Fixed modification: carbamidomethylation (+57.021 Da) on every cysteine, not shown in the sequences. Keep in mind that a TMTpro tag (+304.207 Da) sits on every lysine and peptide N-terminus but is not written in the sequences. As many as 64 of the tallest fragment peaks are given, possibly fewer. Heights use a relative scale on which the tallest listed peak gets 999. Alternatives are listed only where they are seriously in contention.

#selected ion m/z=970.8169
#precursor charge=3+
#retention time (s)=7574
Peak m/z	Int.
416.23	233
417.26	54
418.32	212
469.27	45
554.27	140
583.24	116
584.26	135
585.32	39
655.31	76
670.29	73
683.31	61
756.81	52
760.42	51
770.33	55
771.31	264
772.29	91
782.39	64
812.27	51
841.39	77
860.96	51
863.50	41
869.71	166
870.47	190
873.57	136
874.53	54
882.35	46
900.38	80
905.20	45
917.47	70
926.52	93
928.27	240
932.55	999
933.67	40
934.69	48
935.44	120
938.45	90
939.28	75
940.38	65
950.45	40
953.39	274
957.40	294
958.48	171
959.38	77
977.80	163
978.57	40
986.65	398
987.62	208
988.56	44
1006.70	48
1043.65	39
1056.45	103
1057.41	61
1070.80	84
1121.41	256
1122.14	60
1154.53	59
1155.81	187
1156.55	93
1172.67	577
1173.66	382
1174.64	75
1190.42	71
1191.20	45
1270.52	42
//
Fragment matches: y4 (416.23), y5 +S[Phospho] (583.24), y6 +S (670.29), y7 +T (771.31), y8 +E (900.38), y9 +G (957.40), y10 +V (1056.45), y12 +DV (1270.52), y14++ +LE (756.81), b1 +L (418.32), b5 (760.42), b6 +L (873.57), b7 +I (986.65), b8 +G (1043.65), b9 +E (1172.67), b15++ (928.27), b16++ +V (977.80), b18++ +GE (1070.80), b19++ +T (1121.41), y8-H2O (882.35), b20-H2O++ (1155.81), b14-H2O++ or y16++ (869.71), precursor-H3PO4+++ (938.45), y4 iso1 (417.26), y7 iso1 (772.29), b6 iso1 (874.53), b7 iso1 (987.62), y10 iso1 (1057.41), b9 iso1 (1173.66)
Rank 1: LPSGTLIGEPELEDVVGETSS[Phospho]PGSR
Reliability: 90%
Mods: phosphorylation on S21 | Molecular formula: C115[13C]7H202N29[15N]2O48P | Bond coverage: 15 of 24 | From protein: Rab11 family-interacting protein 5 (Rab11fip5, A0A0G2K1W1) | Species: Rattus norvegicus | Neutral mass: 2909.429 Da | Order taken from the database: P2-T5, P10-E11, L12-E13, D14-V15, P22-R25

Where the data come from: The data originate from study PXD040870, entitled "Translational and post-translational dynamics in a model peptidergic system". Taxonomy: Rattus norvegicus. Tissue lysed, trypsin digested, TMTpro 16-plex labelled and pooled; high pH reversed-phase fractionation (20 fractions) or TiO2/FeNTA phosphopeptide enrichment; nano-LC Orbitrap Fusion Lumos, SPS-MS3. Sample details: strain: Sprague Dawley; material: supraoptic nucleus (neuronal cell bodies); group: treatments mixed within TMT plex: control and 48 h water deprivation; fraction: 12. Cleavage enzyme: trypsin. These are CID spectra acquired on Orbitrap Fusion Lumos. Fragment tolerance: 0.5 m/z.